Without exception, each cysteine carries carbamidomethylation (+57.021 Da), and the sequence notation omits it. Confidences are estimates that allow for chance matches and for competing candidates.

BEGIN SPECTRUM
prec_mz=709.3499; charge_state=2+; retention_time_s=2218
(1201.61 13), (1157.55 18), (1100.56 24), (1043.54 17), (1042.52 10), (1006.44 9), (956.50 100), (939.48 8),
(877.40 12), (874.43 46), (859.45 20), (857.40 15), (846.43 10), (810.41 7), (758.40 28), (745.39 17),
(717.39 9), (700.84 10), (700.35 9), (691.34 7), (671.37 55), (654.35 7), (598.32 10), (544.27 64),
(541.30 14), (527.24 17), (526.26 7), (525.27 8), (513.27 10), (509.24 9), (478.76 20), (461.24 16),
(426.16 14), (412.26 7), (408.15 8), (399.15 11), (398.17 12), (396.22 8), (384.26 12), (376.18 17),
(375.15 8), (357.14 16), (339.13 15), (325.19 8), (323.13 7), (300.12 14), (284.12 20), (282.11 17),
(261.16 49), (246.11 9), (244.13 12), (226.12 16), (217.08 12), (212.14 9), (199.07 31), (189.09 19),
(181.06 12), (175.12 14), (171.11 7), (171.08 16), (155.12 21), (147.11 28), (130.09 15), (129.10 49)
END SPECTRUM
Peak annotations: 147.11 (y1+ +K); 461.24 (y4+ +NAE); 671.37 (y6+ +PL); 758.40 (y7+ +S); 859.45 (y8+ +T); 956.50 (y9+ +P); 478.76 (y9++); 1043.54 (y10+ +S); 1100.56 (y11+ +G); 1201.61 (y12+ +T); 217.08 (b2+ +[Acetyl]-SS); 375.15 (b4+ +TG); 129.10 (y1-H2O+); 130.09 (y1-NH3+); 654.35 (y6-NH3+); 939.48 (y9-NH3+); 513.27 (y10-H2O++); 199.07 (b2-H2O+); 300.12 (b3-H2O+); 357.14 (b4-H2O+); 189.09 (a2+); 246.11 (internal STG); 325.19 (internal PLN); 396.22 (internal PLNA); 525.27 (internal PLNAE)
Plausible peptides:
1. [Acetyl]-SSTGSPTSPLNAEK (prob. 90%)
Modified residues: acetylation on the N-terminus; Calculated monoisotopic mass: 1416.6733 Da; Precursor error: +8.5 ppm; Backbone bonds with an ion: 9 of 13; Protein match: Myosin light chain kinase, smooth muscle (MYLK, Q15746); Position in protein: 1772-1785; Taxon: Homo sapiens; Precursor neutral mass: 1416.685 Da; Order taken from the database: S1-S2, P9-L10, N11-E13

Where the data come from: The biological material was derived from Homo sapiens. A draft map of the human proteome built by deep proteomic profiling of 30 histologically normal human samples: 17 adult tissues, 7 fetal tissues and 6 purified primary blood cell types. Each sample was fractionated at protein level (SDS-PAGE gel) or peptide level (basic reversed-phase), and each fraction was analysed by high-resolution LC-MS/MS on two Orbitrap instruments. Conditions of this sample: clinical group: histologically normal; time: adult; material: urinary bladder; extract: SDS-PAGE gel protein fractionation; method: gel fractionation, LTQ Orbitrap Elite; fraction: 22. Proteolysis was carried out with trypsin. For these spectra the fragmentation method was HCD.